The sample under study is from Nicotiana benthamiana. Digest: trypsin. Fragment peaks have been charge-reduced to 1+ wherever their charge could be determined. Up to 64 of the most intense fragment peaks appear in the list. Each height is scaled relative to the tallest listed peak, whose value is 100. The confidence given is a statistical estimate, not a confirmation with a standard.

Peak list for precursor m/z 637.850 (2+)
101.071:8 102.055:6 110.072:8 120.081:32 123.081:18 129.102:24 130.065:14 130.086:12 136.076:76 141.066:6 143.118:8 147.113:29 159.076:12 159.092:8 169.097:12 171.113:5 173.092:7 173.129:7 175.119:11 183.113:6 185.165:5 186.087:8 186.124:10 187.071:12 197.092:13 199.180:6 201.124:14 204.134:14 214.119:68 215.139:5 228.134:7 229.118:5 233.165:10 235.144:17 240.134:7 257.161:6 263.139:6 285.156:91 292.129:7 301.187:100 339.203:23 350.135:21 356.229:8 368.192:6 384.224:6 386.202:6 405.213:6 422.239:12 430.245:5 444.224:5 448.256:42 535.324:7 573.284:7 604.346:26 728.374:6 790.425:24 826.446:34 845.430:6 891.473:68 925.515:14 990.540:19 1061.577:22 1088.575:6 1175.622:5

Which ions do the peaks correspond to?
{"147.113": "y1", "204.134": "y2", "301.187": "y3", "448.256": "y4", "604.346": "y6", "790.425": "y7", "891.473": "y8", "990.540": "y9", "1061.577": "y10", "1175.622": "y11", "214.119": "b2", "285.156": "b3", "384.224": "b4", "728.374": "b7", "129.102": "y1-18", "130.086": "y1-17", "430.245": "y4-18", "197.092": "b2-17", "186.124": "a2", "257.161": "a3", "356.229": "a4", "143.118": "internal AV-28", "171.113": "internal AV", "173.129": "internal VT-28", "183.113": "internal VT-18", "186.087": "internal NA", "201.124": "internal VT", "386.202": "internal NAVT", "444.224": "internal VTWG", "120.081": "Imm-F", "159.092": "Imm-W"}

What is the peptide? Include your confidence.
1) VNAVTWGVFPGK | almost certain, 99%

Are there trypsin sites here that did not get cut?
There are none.

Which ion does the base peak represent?
It is y3 at m/z 301.187: the last 3 residues (PGK), charge 1+.

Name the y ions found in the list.
y1, y2, y3, y4, y6, y7, y8, y9, y10 and y11.